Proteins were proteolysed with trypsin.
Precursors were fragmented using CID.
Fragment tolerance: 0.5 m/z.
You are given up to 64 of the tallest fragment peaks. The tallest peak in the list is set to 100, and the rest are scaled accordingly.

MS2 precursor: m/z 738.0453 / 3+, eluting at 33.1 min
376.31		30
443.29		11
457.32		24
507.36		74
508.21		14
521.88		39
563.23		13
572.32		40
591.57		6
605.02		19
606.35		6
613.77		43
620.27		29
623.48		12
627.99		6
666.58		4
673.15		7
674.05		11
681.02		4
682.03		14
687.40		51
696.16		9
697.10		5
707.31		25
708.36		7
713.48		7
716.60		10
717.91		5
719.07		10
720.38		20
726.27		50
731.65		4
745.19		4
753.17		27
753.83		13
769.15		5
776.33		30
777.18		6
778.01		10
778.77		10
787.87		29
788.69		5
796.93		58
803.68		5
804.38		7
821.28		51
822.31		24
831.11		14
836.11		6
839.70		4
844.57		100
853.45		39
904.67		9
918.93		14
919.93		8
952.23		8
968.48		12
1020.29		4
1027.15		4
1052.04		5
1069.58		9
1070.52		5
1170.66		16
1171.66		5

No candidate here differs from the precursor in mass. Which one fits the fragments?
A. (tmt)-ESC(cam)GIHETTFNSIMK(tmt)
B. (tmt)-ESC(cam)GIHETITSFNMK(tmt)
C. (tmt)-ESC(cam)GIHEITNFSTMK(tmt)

Answer: A ((tmt)-ESC(cam)GIHETTFNSIMK(tmt)).

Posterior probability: 99%
Identified fragments: 376.31: y1, 457.32: b6++, 507.36: y2, 508.21: y2 13C, 521.88: b7++, 563.23: b8-H2O++, 572.32: b8++, 606.35: b3, 613.77: b9-H2O++, 620.27: y3, 687.40: b10-H2O++, 696.16: b10++, 707.31: y4, 708.36: y4 13C, 719.07: y10++, 753.17: b11++, 776.33: b5, 777.18: b5 13C, 787.87: b12-H2O++, 796.93: b12++, 821.28: y5, 822.31: y5 13C, 844.57: b13-H2O++, 853.45: b13++, 968.48: y6, 1069.58: y7, 1070.52: y7 13C, 1170.66: y8, 1171.66: y8 13C